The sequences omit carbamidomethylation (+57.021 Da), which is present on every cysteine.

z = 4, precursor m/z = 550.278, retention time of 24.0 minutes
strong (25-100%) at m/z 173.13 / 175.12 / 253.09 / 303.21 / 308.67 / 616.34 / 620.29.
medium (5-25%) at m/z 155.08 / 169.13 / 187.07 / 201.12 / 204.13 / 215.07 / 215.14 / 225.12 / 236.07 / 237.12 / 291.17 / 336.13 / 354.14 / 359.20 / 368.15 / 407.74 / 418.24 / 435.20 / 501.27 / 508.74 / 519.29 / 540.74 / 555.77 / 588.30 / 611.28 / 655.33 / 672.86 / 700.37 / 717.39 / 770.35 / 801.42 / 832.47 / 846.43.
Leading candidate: DHTVKPVSDMELETPTDKR [probable, 90%]
PTMs: none
Monoisotopic mass: 2197.0685 Da
Share of listed intensity explained: 68%
Cleavages seen: 11 of 18
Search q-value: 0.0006
Protein's organism: Homo sapiens
Measured neutral mass: 2197.083 Da
Residues whose order the peaks leave open: D1-H2, V4-M10
Assigned peaks:
int TV-CO: 173.13
y1: 175.12
int TV: 201.12
b2: 253.09
y2: 303.21
y5++: 308.67
b3-H2O: 336.13
b3: 354.14
y6++: 359.20
y3: 418.24
b4-H2O: 435.20
y4-H2O: 501.27
y4: 519.29
b10++: 555.77
b11-H2O++: 611.28
y5: 616.34
b11++: 620.29
y6: 717.39
y7: 846.43

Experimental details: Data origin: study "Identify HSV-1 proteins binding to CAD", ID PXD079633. The material is from Homo sapiens. Sample conditions: strain: HEK293T; material: cell lysate; genotype: overexpression of Flag-tagged CAD; treatment: HSV-1 infection. Digestion of the proteins employed trypsin. The mass spectrometer used was Q Exactive, with HCD as the fragmentation method.